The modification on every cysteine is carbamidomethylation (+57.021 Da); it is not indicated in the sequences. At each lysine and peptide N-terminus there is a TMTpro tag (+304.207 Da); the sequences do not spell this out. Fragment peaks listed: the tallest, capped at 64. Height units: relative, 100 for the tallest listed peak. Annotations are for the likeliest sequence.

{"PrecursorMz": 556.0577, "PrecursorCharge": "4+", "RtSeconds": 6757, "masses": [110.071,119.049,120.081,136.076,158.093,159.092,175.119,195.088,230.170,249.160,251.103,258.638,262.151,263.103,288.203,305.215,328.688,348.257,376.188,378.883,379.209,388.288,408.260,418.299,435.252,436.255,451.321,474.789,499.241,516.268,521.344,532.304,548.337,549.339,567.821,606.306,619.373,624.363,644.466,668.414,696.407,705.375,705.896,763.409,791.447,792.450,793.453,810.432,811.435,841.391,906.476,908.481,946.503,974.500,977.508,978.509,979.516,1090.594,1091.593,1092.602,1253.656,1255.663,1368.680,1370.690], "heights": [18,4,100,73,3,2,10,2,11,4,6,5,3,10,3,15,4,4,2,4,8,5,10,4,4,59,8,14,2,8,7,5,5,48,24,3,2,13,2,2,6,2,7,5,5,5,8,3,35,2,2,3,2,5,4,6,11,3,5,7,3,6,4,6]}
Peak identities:
ion	m/z
y1	175.119
y3	379.209
y4	516.268
y4 2+	258.638
y5 2+	474.789
y6 2+	532.304
y7 2+	567.821
y7 3+	378.883
y8 2+	624.363
y9 2+	705.896
y10 2+	763.409
b1	436.255
b2	549.339
b3	696.407
b4	811.435
b5	974.500
y1-NH3	158.093
y4-NH3	499.241
a1	408.260
a2	521.344
a3	668.414
a5	946.503
HG internal	195.088
FD internal	263.103
LFD internal	376.188
DK internal	548.337
ADK internal	619.373
imm(H)	110.071
imm(F)	120.081
imm(Y)	136.076
tag ion	305.215
First choice: MLFDYLADKHGFR
How sure: almost certain
Runners-up: n/a
Modifications: only the fixed ones; Error: +0.3 ppm; Bonds covered: 11 of 12; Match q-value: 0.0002; Protein match: Eukaryotic translation initiation factor 3 subunit E (EIF3E, P60228); Protein's organism: Homo sapiens; Observed mass: 2220.202 Da

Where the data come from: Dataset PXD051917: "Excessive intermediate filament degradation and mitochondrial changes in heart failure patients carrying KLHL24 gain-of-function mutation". This one is from Homo sapiens. Digest: trypsin. These are HCD spectra acquired on Orbitrap Exploris 480.